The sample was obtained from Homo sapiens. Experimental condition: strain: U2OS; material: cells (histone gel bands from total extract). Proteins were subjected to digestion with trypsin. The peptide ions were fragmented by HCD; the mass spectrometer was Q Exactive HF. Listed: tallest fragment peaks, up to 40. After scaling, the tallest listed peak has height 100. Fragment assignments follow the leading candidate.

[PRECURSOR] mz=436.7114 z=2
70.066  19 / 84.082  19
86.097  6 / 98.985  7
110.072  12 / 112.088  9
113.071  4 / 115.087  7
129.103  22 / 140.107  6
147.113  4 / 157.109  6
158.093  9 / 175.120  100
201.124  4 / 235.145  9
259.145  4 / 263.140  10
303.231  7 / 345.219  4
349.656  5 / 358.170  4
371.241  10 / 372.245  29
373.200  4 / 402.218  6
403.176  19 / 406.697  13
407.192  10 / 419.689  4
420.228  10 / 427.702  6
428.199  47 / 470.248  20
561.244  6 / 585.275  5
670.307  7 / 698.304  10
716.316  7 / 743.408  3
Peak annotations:
ion	m/z
y1	175.120
p-17^2	428.199
y4	470.248
b3	403.176
H immonium	110.072
b6	698.304
y1-17	158.093
R-17 immonium	112.088
y6	716.316
a6	670.307
b5	561.244
y1-18	157.109
y5	585.275
b6^2	349.656
Peptide call: RMDASHR
Conf.: 0.99
Share of listed intensity explained: 53%
Bond coverage: 5 of 6
From protein: Aldehyde dehydrogenase, mitochondrial (ALDH2, P05091)
Taxon: Homo sapiens
Order not shown by the fragments: A4-S5